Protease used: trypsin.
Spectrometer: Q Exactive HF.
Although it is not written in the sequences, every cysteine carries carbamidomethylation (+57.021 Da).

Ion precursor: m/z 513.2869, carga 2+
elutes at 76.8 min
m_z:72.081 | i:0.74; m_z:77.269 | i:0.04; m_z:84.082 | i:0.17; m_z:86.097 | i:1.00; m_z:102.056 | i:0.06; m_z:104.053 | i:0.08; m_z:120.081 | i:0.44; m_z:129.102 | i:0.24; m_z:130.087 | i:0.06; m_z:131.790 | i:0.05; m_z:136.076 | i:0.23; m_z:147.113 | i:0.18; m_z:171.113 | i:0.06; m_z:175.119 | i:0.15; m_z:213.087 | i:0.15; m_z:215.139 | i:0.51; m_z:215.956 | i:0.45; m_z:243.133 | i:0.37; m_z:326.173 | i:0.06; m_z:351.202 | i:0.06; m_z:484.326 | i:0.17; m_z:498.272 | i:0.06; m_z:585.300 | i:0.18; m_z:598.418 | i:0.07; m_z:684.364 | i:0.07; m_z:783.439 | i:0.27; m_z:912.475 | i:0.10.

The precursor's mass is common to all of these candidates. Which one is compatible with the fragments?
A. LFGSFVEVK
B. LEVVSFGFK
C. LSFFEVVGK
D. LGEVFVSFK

Answer: B
Matching b and y ions: 2 for A, 8 for B, 2 for C and 3 for D.

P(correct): 0.99
Ion assignments: y1 = 147.11; y3 = 351.20; y4 = 498.27; y5 = 585.30; y6 = 684.36; y7 = 783.44; y8 = 912.48; b2 = 243.13; y1-18 = 129.10; y1-17 = 130.09; a2 = 215.14; imm V = 72.08; imm K-17 = 84.08; imm L/I = 86.10; imm E = 102.06; imm F = 120.08